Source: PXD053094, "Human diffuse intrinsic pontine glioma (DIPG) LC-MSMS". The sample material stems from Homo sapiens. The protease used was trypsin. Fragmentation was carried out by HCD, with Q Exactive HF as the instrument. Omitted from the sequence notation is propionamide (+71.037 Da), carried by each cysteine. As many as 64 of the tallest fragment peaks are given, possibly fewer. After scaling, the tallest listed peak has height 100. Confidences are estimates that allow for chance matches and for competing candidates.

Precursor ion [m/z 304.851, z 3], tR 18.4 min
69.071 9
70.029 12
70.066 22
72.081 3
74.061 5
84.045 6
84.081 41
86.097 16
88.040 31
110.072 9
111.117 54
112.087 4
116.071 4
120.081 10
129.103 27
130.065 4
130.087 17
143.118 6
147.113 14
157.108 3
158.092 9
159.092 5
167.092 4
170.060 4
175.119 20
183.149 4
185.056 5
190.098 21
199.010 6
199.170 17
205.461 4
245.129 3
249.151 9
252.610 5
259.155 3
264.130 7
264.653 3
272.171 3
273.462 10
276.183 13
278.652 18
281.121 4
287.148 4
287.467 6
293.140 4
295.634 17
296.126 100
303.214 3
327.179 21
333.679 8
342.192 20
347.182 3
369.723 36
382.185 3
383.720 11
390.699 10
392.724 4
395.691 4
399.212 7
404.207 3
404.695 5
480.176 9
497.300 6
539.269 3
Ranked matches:
* RRNEPIK: 85%
Mods: none
Explained intensity: 27%
Fragment annotation: 84.081 imm(K-NH3), 129.103 y1-H2O+, 70.066 imm(P), 327.179 b5++, 278.652 b4++, 130.087 y1-NH3+, 86.097 imm(L/I), 147.113 y1+, 383.720 b6++, 84.045 imm(E-H2O), 74.061 y1++, 112.087 imm(R-NH3), 157.108 b2++, 539.269 b4-NH3+